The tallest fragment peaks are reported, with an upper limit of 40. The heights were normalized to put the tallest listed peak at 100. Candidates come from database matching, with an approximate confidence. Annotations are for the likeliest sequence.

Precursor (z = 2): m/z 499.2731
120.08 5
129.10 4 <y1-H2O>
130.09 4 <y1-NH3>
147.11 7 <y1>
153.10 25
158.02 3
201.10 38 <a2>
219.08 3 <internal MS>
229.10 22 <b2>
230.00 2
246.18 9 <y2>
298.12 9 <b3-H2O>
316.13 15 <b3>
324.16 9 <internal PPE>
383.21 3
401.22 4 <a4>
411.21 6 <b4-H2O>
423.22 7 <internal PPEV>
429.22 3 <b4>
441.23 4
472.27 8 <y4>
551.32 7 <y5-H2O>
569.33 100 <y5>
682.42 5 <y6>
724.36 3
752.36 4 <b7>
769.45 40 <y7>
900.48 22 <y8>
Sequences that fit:
* PMSIPPEVK, confident, 99%
Mods: none | Monoisotopic mass: 996.5314 Da | Matched intensity: 88% | Backbone bonds with an ion: 7 of 8 | Source protein: Alpha-1-antitrypsin (SERPINA1, P01009) | Position in protein: 381-389 | Species: Homo sapiens | Precursor neutral mass: 996.532 Da | Peptide ends: one end was not made by the enzyme | Order not fixed by the main ion series: P6-E7

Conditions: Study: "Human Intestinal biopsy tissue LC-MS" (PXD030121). The sample was taken from Homo sapiens. The sample: material: colon biopsy tissue; clinical group: severe ulcerative colitis; treatment: none (no infliximab history). Proteins were proteolysed with trypsin. The instrument in this experiment was Orbitrap Exploris 480; ions were fragmented by HCD.